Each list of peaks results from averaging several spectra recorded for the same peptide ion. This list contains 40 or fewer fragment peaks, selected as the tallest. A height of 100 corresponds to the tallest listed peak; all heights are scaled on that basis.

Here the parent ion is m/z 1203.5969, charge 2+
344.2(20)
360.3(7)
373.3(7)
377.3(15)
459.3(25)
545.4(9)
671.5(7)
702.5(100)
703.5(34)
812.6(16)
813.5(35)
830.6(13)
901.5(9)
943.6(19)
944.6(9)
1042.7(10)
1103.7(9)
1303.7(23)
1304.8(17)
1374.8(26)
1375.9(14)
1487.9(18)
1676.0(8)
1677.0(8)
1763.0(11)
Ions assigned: [(377.3, "y3"), (702.5, "y6"), (830.6, "y7"), (943.6, "y8"), (1042.7, "y9"), (1303.7, "y11"), (1374.8, "y12"), (1487.9, "y13"), (1676.0, "y15"), (1763.0, "y16"), (344.2, "b3"), (459.3, "b4"), (1103.7, "b12"), (360.3, "y3-NH3"), (812.6, "y7-H2O"), (813.5, "y7-NH3"), (901.5, "b10-H2O"), (545.4, "a6"), (703.5, "y6 isotope"), (944.6, "y8 isotope"), (1304.8, "y11 isotope"), (1375.9, "y12 isotope"), (1677.0, "y15 isotope")]
Top hit: PFVN[Deamidated]GGASGMLATC[Carbamidomethyl]VIQPIDMVK 0.99
Elemental formula: C105H172N26O32S3; Theoretical neutral mass: 2405.1793 Da; Residues whose order the peaks leave open: P1-V3, G5-A7, G9-M10, T13-C14, P18-D20, M21-K23

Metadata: Species of origin: Zea mays. Note that fragmentation was by HCD. Fragment masses are of low resolution, good to about 0.5 m/z.